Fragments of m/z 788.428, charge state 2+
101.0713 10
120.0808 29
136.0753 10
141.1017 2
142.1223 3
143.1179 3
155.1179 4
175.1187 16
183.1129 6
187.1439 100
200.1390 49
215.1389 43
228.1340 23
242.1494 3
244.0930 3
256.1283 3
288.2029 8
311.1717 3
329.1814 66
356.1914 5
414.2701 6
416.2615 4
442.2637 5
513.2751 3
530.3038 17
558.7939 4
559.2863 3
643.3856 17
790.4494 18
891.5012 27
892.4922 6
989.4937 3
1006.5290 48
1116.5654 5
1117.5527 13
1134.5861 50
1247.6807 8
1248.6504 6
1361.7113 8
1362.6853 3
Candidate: TINIQDTFLNQLR
Certainty: confident
Theoretical neutral mass: 1574.8417 Da
Bonds covered: 11 of 12
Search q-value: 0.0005
Stretches of unproven order: T1-I2
Assigned peaks:
m/z 187.1439: a2
m/z 329.1814: b3
m/z 1134.5861: y9
m/z 200.1390: int(IN-CO)
m/z 1006.5290: y8
m/z 215.1389: b2
m/z 120.0808: F immonium
m/z 891.5012: y7
m/z 228.1340: int(IN)
m/z 790.4494: y6
m/z 530.3038: y4
m/z 643.3856: y5
m/z 175.1187: y1
m/z 1117.5527: y9-NH3
m/z 101.0713: Q immonium
m/z 1247.6807: y10
m/z 1361.7113: y11
m/z 288.2029: y2
m/z 414.2701: a4
m/z 442.2637: b4
m/z 356.1914: int(NIQ)
m/z 1116.5654: y9-H2O
m/z 416.2615: y3
m/z 558.7939: y9-H2O^2
m/z 242.1494: int(IQ)
m/z 311.1717: b3-H2O
m/z 559.2863: y9-NH3^2
m/z 244.0930: int(QD)
m/z 989.4937: y8-NH3
m/z 513.2751: y4-NH3

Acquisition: Peptides were generated by digestion with trypsin. The spectra were recorded on Q Exactive. Peaks come from MaxQuant's processed lists, in which most multiply charged fragments are given as 1+.